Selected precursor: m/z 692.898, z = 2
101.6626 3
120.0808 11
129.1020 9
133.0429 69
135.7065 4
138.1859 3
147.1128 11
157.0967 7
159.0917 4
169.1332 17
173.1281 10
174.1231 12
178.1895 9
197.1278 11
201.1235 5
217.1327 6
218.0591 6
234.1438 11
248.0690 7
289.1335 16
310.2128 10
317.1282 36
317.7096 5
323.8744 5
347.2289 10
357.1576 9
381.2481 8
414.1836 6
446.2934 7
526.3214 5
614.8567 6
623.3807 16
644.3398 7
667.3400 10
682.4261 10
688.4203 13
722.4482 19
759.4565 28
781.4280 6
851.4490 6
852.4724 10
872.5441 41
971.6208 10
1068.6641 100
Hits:
#1 VGC[Carbamidomethyl]PVLALEVLSK, confident, 99%
Calculated monoisotopic mass: 1383.7796 Da | Intensity explained: 75% | Bond coverage: 10 of 12 | Residues the ladder does not order: V1-G2, L8-E9
Identified fragments:
101.6626 3 n/a
120.0808 11 n/a
129.1020 9 a2
133.0429 69 C(cam) immonium
135.7065 4 n/a
138.1859 3 n/a
147.1128 11 y1
157.0967 7 b2
159.0917 4 n/a
169.1332 17 int PV-CO
173.1281 10 int LS-CO
174.1231 12 n/a
178.1895 9 n/a
197.1278 11 int PV
201.1235 5 int LS
217.1327 6 n/a
218.0591 6 int GC[Carbamidomethyl]
234.1438 11 y2
248.0690 7 n/a
289.1335 16 a3
310.2128 10 int PVL
317.1282 36 b3
317.7096 5 n/a
323.8744 5 n/a
347.2289 10 y3
357.1576 9 int C[Carbamidomethyl]PV
381.2481 8 int PVLA
414.1836 6 b4
446.2934 7 y4
526.3214 5 y10-NH3²⁺
614.8567 6 y11²⁺
623.3807 16 n/a
644.3398 7 n/a
667.3400 10 n/a
682.4261 10 n/a
688.4203 13 y6
722.4482 19 n/a
759.4565 28 y7
781.4280 6 n/a
851.4490 6 n/a
852.4724 10 n/a
872.5441 41 y8
971.6208 10 y9
1068.6641 100 y10

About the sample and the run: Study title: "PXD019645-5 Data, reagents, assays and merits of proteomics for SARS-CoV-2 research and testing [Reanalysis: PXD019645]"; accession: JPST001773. Proteins were cut into peptides with trypsin. The experiment used Orbitrap Fusion Lumos as its mass spectrometer.